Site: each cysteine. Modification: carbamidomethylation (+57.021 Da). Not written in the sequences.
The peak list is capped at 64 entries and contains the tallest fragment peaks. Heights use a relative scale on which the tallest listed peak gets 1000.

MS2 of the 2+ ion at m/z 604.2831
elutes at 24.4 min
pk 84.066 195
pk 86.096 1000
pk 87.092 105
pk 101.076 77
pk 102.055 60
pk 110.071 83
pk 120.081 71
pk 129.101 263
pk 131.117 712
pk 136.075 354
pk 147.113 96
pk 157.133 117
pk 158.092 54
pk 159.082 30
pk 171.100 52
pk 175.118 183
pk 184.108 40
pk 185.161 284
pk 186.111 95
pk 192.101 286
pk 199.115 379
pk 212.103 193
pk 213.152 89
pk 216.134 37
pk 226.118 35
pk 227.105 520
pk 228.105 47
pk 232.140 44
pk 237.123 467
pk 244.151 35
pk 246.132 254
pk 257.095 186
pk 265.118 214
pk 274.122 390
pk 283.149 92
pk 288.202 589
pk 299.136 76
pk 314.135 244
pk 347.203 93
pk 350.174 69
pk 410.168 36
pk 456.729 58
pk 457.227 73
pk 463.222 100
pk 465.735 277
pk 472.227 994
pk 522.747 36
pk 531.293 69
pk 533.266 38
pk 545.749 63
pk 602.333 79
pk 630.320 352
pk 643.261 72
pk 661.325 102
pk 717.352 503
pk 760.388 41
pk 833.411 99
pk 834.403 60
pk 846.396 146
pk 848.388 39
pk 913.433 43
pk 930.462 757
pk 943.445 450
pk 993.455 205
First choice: YTPESPADATR - very strong, 99%
Mods: none
Theoretical neutral mass: 1206.5517 Da
Bond coverage: 8 of 10
Peak assignments:
pk 84.066 195 "unassigned"
pk 86.096 1000 "unassigned"
pk 87.092 105 "unassigned"
pk 101.076 77 "unassigned"
pk 102.055 60 "imm. E"
pk 110.071 83 "unassigned"
pk 120.081 71 "unassigned"
pk 129.101 263 "unassigned"
pk 131.117 712 "unassigned"
pk 136.075 354 "imm. Y"
pk 147.113 96 "unassigned"
pk 157.133 117 "unassigned"
pk 158.092 54 "y1-NH3"
pk 159.082 30 "unassigned"
pk 171.100 52 "unassigned"
pk 175.118 183 "y1"
pk 184.108 40 "unassigned"
pk 185.161 284 "unassigned"
pk 186.111 95 "unassigned"
pk 192.101 286 "unassigned"
pk 199.115 379 "unassigned"
pk 212.103 193 "unassigned"
pk 213.152 89 "unassigned"
pk 216.134 37 "unassigned"
pk 226.118 35 "unassigned"
pk 227.105 520 "unassigned"
pk 228.105 47 "unassigned"
pk 232.140 44 "unassigned"
pk 237.123 467 "a2"
pk 244.151 35 "unassigned"
pk 246.132 254 "unassigned"
pk 257.095 186 "unassigned"
pk 265.118 214 "b2"
pk 274.122 390 "unassigned"
pk 283.149 92 "unassigned"
pk 288.202 589 "unassigned"
pk 299.136 76 "unassigned"
pk 314.135 244 "internal PES"
pk 347.203 93 "y3"
pk 350.174 69 "y7-H2O²⁺"
pk 410.168 36 "unassigned"
pk 456.729 58 "unassigned"
pk 457.227 73 "unassigned"
pk 463.222 100 "y9-H2O²⁺"
pk 465.735 277 "unassigned"
pk 472.227 994 "y9²⁺"
pk 522.747 36 "y10²⁺"
pk 531.293 69 "unassigned"
pk 533.266 38 "y5"
pk 545.749 63 "unassigned"
pk 602.333 79 "unassigned"
pk 630.320 352 "y6"
pk 643.261 72 "unassigned"
pk 661.325 102 "unassigned"
pk 717.352 503 "y7"
pk 760.388 41 "unassigned"
pk 833.411 99 "unassigned"
pk 834.403 60 "unassigned"
pk 846.396 146 "y8"
pk 848.388 39 "unassigned"
pk 913.433 43 "unassigned"
pk 930.462 757 "unassigned"
pk 943.445 450 "y9"
pk 993.455 205 "unassigned"

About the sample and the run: Organism(s): Musa AAB Group. Sample details: material: fruit pulp; extract: phenol extraction, ammonium acetate precipitation, tryptic digest. The protease here was trypsin. Instrument for these spectra: Q Exactive.